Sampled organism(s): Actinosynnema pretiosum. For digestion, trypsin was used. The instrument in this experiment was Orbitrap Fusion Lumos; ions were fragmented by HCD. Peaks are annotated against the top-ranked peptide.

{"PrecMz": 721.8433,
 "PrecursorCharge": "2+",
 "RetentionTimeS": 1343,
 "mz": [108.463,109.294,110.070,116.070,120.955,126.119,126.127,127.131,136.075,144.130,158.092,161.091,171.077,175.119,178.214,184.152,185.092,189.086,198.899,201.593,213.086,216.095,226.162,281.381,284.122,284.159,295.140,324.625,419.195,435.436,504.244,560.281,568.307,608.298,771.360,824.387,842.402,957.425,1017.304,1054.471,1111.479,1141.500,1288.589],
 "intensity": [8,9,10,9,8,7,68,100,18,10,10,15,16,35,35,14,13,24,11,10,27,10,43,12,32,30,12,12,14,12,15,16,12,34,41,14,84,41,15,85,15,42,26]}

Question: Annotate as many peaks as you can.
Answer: 175.119 is y1 +R, 608.298 is y6, 771.360 is y7 +Y, 842.402 is y8 +A, 957.425 is y9 +D, 1054.471 is y10 +P, 1141.500 is y11 +S, 189.086 is b2 +ST, 158.092 is y1-NH3, 504.244 is y5-NH3, 824.387 is y8-H2O, 171.077 is b2-H2O, 284.159 is b3-H2O, 161.091 is a2, 185.092 is int(SP), 213.086 is int(PD), 284.122 is int(PDA), 136.075 is immonium Y

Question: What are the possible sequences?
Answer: STISPDAYSTGTSR
Confidence: confident
Alternatives: none

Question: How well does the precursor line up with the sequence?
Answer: The error is +2.5 ppm relative to the theoretical m/z of 721.8415.

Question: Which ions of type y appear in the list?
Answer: y1, y6, y7, y8, y9, y10 and y11.

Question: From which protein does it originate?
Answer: 2-isopropylmalate synthase (leuA, A0AA45L2Q1), residues 2 to 15.